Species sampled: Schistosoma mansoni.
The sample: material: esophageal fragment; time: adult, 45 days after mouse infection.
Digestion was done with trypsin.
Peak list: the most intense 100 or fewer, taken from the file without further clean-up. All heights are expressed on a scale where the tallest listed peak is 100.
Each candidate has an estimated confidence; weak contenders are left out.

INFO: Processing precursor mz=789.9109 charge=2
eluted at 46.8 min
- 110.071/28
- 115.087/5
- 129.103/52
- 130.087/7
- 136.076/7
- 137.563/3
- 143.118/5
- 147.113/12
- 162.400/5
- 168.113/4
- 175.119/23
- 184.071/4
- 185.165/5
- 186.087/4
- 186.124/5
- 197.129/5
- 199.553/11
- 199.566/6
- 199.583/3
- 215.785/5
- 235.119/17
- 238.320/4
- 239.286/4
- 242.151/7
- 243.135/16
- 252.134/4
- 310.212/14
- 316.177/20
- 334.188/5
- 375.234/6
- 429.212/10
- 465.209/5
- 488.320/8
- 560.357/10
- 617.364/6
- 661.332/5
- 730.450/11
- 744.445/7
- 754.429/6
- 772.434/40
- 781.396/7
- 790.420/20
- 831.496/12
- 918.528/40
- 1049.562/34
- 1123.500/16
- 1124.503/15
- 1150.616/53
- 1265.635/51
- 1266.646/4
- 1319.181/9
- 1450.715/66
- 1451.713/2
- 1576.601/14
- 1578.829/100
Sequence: KGQDTMSTIELSLR [almost certain]
Modifications: none
Chemical formula: C65H115N19O24S
Precursor error: -0.7 ppm
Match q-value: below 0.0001
Precursor neutral mass: 1577.807 Da
Order not shown by the fragments: S12-L13
Peak assignments: 1450.715 is y13, 1150.616 is y10, 1265.635 is y11, 918.528 is y8, 1049.562 is y9, 175.119 is y1, 243.135 is int. IE, 831.496 is y7, 730.450 is y6, 429.212 is b4, 488.320 is y4, 781.396 is p-NH3++, 375.234 is y3, 617.364 is y5, 186.124 is b2, 168.113 is b2-H2O, 186.087 is int. GQ, 1266.646 is y11 isotope, 1451.713 is y13 isotope